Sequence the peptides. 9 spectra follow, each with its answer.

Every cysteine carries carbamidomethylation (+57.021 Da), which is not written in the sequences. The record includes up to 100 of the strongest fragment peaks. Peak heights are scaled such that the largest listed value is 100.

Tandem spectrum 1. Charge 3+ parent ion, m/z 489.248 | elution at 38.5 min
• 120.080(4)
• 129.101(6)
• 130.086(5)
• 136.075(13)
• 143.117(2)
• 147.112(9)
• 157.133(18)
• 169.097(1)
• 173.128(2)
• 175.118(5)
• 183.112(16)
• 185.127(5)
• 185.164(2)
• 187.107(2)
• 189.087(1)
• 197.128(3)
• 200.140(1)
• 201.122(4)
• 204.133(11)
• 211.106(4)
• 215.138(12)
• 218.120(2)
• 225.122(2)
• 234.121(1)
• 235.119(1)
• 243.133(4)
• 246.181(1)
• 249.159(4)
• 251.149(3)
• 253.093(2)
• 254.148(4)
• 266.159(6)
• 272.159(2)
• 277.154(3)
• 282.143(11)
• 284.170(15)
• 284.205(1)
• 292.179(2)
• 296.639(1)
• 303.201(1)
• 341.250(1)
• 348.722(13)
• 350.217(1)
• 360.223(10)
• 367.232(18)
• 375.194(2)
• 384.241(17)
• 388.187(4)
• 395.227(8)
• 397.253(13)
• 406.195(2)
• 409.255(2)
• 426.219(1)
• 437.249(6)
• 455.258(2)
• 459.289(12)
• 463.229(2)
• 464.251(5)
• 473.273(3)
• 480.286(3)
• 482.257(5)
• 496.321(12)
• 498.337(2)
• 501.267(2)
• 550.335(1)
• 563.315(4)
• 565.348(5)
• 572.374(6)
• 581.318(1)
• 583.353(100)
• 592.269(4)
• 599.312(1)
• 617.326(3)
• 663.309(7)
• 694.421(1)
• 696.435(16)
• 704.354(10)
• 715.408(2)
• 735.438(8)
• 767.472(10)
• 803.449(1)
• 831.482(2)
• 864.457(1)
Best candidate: HDPIEAVSEIAER
Match confidence: very likely
Elemental formula: C62H100N18O23
Matched intensity: 7%
Species: Caenorhabditis elegans
Interpreted peaks: 175.118: y1+, 253.093: b2+, 296.639: b5++, 375.194: y3+, 463.229: b4+, 592.269: b5+, 599.312: y5-H2O+, 617.326: y5+, 663.309: b6+, 704.354: y6+

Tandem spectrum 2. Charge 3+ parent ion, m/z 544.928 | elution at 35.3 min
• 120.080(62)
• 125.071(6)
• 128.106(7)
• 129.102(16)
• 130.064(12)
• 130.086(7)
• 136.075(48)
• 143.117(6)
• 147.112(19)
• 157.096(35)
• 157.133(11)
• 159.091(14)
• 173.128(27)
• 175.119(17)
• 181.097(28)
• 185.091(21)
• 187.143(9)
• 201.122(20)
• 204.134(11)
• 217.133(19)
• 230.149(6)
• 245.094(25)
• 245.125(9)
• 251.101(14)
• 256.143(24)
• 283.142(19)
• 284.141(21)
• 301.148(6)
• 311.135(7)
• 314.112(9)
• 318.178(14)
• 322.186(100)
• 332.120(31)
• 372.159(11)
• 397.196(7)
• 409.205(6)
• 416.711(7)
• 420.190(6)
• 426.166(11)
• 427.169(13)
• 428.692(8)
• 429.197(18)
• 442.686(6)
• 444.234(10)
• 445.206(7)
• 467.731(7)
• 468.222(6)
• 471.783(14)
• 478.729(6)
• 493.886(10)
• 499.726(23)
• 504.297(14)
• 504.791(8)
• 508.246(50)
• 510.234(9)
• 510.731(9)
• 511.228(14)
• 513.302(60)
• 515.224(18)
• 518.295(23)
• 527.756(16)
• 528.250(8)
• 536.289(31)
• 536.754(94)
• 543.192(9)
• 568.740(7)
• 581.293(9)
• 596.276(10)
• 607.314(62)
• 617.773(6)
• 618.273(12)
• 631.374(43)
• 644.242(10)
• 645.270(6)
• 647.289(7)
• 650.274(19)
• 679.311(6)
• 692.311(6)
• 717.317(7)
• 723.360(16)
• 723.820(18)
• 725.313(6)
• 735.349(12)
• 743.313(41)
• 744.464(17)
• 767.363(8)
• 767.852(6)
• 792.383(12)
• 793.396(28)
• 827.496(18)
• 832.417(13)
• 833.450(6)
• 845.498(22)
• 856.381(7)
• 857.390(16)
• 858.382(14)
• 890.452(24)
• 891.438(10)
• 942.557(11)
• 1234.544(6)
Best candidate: VTSGHGGM[+15.9949]PWVADFR
Match confidence: very likely
Elemental formula: C72H105N21O21S
Matched intensity: 30%
Species: Caenorhabditis elegans
Interpreted peaks: 120.080: immonium F, 159.091: immonium W, 173.128: a2+, 175.119: y1+, 201.122: b2+, 322.186: y2+, 372.159: b8++, 397.196: y6++, 420.190: y3-NH3+, 508.246: y4+, 510.234: y8-H2O++, 510.731: y8-NH3++, 596.276: b7+, 607.314: y5+, 647.289: b13-H2O++, 679.311: b8-CH4SO+, 725.313: b8-H2O+, 743.313: b8+, 793.396: y6+, 890.452: y7+

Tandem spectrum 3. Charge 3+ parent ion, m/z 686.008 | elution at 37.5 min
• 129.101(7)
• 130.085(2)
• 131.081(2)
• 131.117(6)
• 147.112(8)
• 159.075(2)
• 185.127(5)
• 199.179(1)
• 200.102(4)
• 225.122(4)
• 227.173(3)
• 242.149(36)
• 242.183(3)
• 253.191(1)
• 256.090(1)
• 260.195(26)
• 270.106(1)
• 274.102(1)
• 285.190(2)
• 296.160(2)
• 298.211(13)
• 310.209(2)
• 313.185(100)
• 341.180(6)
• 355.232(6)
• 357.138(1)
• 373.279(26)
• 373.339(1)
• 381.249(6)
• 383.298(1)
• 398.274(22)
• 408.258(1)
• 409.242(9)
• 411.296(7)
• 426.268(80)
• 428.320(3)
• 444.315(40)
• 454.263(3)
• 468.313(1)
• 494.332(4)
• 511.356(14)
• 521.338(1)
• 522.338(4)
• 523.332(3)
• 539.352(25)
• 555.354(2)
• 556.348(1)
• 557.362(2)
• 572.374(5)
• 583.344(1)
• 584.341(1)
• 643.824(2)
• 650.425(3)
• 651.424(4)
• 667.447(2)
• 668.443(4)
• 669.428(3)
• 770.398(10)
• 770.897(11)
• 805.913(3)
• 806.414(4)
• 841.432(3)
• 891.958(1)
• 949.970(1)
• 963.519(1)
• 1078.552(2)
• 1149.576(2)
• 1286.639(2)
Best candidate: ASDTAAPGVHADQSDVIVFR
Match confidence: very likely
Elemental formula: C88H138N26O31
Matched intensity: 8%
Species: Caenorhabditis elegans
Interpreted peaks: 131.081: a2+, 159.075: b2+, 256.090: b3-H2O+, 274.102: b3+, 357.138: b4-H2O+, 643.824: y11++, 770.398: y14++, 770.897: y14++ isotope, 805.913: y15++, 806.414: y15++ isotope, 841.432: y16++, 891.958: y17++, 963.519: y8+, 1078.552: y9+, 1149.576: y10+, 1286.639: y11+

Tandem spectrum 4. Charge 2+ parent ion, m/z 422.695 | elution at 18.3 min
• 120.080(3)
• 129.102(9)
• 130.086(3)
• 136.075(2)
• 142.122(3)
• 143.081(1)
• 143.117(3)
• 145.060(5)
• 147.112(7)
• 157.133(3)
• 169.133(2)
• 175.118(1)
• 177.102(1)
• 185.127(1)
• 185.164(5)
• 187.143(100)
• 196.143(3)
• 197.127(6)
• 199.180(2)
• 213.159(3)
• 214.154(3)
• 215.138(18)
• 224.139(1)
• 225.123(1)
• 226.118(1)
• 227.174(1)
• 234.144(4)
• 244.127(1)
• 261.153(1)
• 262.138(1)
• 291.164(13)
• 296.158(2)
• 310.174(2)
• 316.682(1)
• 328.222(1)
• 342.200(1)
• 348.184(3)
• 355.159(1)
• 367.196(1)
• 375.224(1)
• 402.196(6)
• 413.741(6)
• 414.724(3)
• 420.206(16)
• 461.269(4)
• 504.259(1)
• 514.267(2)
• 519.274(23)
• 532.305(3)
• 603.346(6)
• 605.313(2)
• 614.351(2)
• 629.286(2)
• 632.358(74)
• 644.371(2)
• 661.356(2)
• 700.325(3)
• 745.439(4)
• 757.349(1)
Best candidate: SGADGFYK
Match confidence: very likely
Elemental formula: C38H53N9O13
Matched intensity: 10%
Species: Caenorhabditis elegans
Interpreted peaks: 120.080: immonium F, 129.102: y1-H2O+, 130.086: y1-NH3+, 136.075: immonium Y, 145.060: b2+, 147.112: y1+, 310.174: y2+, 514.267: y4+, 629.286: y5+, 700.325: y6+, 757.349: y7+

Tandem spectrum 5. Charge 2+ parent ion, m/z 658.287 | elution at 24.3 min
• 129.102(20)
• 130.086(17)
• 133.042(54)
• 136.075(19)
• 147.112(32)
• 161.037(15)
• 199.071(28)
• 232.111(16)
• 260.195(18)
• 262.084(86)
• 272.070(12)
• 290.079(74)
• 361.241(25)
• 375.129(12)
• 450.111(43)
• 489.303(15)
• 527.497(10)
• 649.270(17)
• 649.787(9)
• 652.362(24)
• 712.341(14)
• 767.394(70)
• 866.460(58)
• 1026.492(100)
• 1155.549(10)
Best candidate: CECVDYQTLK
Match confidence: near certain
Elemental formula: C54H86N14O20S2
Matched intensity: 87%
Species: Caenorhabditis elegans
Interpreted peaks: 129.102: y1-H2O+, 130.086: y1-NH3+, 133.042: a1+, 136.075: immonium Y, 147.112: y1+, 260.195: y2+, 262.084: a2+, 272.070: b2-H2O+, 290.079: b2+, 361.241: y3+, 450.111: b3+, 489.303: y4+, 649.270: precursor-H2O++, 652.362: y5+, 767.394: y6+, 866.460: y7+, 1026.492: y8+, 1155.549: y9+

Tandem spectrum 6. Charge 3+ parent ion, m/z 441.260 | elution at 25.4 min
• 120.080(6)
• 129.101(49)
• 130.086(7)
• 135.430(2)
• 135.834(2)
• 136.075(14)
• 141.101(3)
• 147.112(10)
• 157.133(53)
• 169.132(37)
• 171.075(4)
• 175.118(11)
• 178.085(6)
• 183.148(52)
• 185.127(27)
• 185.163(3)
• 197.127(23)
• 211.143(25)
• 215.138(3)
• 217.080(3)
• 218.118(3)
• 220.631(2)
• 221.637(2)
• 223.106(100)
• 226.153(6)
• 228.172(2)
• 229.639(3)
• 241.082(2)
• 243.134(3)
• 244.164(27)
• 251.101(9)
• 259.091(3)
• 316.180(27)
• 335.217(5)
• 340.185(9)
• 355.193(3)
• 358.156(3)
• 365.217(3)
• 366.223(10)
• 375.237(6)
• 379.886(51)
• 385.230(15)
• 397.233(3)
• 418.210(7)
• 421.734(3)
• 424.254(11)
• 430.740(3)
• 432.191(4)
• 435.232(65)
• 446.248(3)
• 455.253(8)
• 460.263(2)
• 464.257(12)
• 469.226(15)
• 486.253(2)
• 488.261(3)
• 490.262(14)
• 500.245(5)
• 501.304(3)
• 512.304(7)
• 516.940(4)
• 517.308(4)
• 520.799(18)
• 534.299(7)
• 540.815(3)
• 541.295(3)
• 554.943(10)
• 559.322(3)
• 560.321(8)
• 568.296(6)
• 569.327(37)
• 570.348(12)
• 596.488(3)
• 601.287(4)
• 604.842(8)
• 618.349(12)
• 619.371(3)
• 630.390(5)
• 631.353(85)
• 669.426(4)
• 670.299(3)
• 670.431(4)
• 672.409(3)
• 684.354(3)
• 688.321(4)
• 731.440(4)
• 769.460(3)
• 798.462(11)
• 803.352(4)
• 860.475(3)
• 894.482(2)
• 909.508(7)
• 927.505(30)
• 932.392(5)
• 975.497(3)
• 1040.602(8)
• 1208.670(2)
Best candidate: LAPIEEVKPTPK
Match confidence: very likely
Elemental formula: C61H104N14O18
Matched intensity: 39%
Species: Caenorhabditis elegans
Interpreted peaks: 129.101: y1-H2O+, 130.086: y1-NH3+, 147.112: y1+, 157.133: a2+, 185.127: b2+, 221.637: y4++, 226.153: y2-H2O+, 244.164: y2+, 335.217: y6++, 340.185: PIE internal, 358.156: EEV internal, 379.886: y10+++, 424.254: y4-H2O+, 455.253: y8-H2O++, 464.257: y8++, 469.226: PIEE internal, 486.253: EEVK internal, 520.799: y9++, 560.321: y10-H2O++, 568.296: PIEEV internal, 569.327: y10++, 570.348: y5+, 604.842: y11++, 669.426: y6+, 798.462: y7+, 909.508: y8-H2O+, 927.505: y8+, 1040.602: y9+, 1208.670: y11+

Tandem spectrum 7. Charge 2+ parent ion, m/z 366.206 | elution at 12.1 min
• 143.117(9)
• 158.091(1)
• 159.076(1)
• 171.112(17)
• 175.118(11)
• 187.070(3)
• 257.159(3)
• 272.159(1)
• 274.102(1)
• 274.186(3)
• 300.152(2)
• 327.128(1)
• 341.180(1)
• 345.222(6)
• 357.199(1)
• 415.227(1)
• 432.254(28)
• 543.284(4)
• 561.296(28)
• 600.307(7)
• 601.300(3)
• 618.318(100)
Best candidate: LGESAVR
Match confidence: near certain
Elemental formula: C30H54N10O11
Matched intensity: 98%
Species: Caenorhabditis elegans
Interpreted peaks: 143.117: a2+, 158.091: y1-NH3+, 159.076: SA internal, 171.112: b2+, 175.118: y1+, 187.070: GE internal, 257.159: y2-NH3+, 272.159: a3+, 274.102: GES internal, 274.186: y2+, 300.152: b3+, 345.222: y3+, 357.199: precursor-H2O++, 415.227: y4-NH3+, 432.254: y4+, 543.284: y5-H2O+, 561.296: y5+, 600.307: y6-H2O+, 618.318: y6+

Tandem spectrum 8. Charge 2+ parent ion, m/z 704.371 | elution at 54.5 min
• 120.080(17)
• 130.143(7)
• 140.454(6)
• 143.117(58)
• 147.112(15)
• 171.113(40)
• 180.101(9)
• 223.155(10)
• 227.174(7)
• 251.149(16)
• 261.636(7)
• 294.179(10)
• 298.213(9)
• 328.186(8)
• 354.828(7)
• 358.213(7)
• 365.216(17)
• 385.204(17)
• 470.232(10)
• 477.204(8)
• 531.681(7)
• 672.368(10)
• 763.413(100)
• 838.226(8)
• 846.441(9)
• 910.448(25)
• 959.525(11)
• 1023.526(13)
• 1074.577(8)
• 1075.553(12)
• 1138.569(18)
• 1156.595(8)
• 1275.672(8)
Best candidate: GIVDLM[+15.9949]PAMVAFK
Match confidence: near certain
Elemental formula: C64H106N14O17S2
Matched intensity: 67%
Species: Caenorhabditis elegans
Interpreted peaks: 120.080: immonium F, 143.117: a2+, 147.112: y1+, 171.113: b2+, 294.179: y2+, 328.186: IVD internal, 365.216: y3+, 385.204: b4+, 672.368: precursor-CH4SO++, 763.413: y7+, 910.448: y8+, 1023.526: y9+, 1138.569: y10+

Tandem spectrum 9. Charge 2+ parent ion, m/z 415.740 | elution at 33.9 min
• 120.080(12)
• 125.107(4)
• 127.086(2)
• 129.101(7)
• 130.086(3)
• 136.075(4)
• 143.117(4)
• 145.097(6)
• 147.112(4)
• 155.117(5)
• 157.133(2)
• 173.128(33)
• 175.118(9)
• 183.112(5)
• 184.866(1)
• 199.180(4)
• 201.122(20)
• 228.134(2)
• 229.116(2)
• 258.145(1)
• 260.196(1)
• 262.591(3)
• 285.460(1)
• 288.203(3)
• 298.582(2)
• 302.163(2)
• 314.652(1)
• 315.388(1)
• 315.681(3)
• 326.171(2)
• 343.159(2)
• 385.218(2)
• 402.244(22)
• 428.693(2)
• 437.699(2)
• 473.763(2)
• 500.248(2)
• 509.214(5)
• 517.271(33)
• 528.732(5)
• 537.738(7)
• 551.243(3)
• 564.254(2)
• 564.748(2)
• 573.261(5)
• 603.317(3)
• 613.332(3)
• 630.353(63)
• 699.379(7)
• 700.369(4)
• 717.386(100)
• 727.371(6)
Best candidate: LSLDNLR
Match confidence: near certain
Elemental formula: C35H63N11O12
Matched intensity: 72%
Species: Caenorhabditis elegans
Interpreted peaks: 173.128: a2+, 175.118: y1+, 183.112: b2-H2O+, 201.122: b2+, 228.134: NL internal, 229.116: LD internal, 288.203: y2+, 315.681: y5++, 343.159: LDN internal, 385.218: y3-NH3+, 402.244: y3+, 500.248: y4-NH3+, 517.271: y4+, 613.332: y5-NH3+, 630.353: y5+, 699.379: y6-H2O+, 717.386: y6+

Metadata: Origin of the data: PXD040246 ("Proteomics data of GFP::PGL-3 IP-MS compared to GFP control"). Derived from Caenorhabditis elegans. Experimental condition: material: embryos; treatment: heat stress (26 °C); extract: GFP-Trap immunoprecipitation. The digesting enzyme was trypsin. Instrument: Orbitrap Exploris 480 (fragmentation by HCD).